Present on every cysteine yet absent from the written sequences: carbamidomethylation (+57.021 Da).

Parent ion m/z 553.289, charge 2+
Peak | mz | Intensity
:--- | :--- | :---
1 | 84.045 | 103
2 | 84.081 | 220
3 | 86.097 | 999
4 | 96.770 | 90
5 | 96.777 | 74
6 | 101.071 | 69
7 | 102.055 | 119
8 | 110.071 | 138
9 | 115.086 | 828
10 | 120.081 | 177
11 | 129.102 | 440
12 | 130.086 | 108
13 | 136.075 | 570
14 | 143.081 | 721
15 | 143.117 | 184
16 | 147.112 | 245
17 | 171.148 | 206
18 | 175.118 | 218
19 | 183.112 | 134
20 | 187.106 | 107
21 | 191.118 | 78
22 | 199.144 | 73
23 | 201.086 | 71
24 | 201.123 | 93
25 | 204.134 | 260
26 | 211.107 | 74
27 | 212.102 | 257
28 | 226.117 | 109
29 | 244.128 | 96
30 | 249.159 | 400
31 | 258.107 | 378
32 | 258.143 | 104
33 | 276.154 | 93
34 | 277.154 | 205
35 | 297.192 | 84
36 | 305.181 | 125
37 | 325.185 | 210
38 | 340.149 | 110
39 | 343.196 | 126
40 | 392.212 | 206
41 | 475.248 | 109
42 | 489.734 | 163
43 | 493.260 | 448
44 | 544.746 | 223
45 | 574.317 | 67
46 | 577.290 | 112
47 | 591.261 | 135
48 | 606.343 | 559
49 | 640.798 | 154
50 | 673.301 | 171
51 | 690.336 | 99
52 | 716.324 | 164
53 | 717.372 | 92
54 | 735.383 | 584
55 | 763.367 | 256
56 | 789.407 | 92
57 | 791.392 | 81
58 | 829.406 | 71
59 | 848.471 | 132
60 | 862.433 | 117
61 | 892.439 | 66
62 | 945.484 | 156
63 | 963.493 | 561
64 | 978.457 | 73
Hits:
1. AAS[+27.9949]LEITSTGK - very likely, 90%
Modifications: formylation on S3
Formula: C46H80N12O19
Monoisotopic mass: 1104.5663 Da
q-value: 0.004
Order not shown by the fragments: none
Peak labels:
147.112 y1
204.134 y2
305.181 y3
392.212 y4
493.260 y5
606.343 y6
735.383 y7
848.471 y8
963.493 y9
143.081 b2
258.107 b3
129.102 y1-18
130.086 y1-17
187.106 y2-17
475.248 y5-18
717.372 y7-18
945.484 y9-18
115.086 a2
84.045 imm(E-18)
84.081 imm(K-17)
86.097 imm(L/I)
102.055 imm(E)

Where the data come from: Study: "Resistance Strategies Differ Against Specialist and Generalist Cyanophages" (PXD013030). Sample details: organism: Synechococcus; treatment: cyanophage infection. Proteins were digested with trypsin. Fragmentation was carried out by HCD, with Q Exactive as the instrument.